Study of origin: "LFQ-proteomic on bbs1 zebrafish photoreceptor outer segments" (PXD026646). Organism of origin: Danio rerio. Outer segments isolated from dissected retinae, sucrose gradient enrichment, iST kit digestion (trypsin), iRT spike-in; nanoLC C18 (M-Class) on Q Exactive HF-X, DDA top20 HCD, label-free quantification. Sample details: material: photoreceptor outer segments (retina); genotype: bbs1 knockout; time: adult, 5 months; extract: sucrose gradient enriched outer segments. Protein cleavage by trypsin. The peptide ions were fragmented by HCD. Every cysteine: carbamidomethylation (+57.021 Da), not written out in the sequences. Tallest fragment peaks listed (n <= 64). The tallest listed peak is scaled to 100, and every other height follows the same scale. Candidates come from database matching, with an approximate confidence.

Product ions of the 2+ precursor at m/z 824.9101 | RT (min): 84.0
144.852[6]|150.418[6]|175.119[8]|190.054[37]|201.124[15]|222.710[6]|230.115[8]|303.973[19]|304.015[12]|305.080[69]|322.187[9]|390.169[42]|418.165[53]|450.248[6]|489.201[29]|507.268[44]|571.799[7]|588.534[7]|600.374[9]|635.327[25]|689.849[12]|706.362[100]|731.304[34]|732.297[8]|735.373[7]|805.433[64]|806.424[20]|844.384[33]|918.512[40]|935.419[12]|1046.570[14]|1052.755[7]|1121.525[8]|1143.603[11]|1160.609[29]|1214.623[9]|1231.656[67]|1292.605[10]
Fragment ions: 175.12 y1, 190.05 b1, 305.08 b2, 322.19 y2, 390.17 a3, 418.17 b3, 450.25 y3, 489.20 b4, 507.27 y4, 635.33 y5, 706.36 y6, 731.30 b6, 805.43 y7, 844.38 b7, 918.51 y8, 1046.57 y9, 1143.60 y10-NH3, 1160.61 y10, 1214.62 y11-NH3, 1231.66 y11
Top hit: (+42.01)-M(+15.99)DIANQLVAQGQFR
Estimated probability: 0.99
Chemical formula: C70H113N21O23S; Precursor error: +1.1 ppm; Intensity explained: 80%; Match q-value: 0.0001; Source protein: Synaptophysin (sypa, B0S5B9); Residues: 1-14; Taxon: Danio rerio; Order taken from the database: none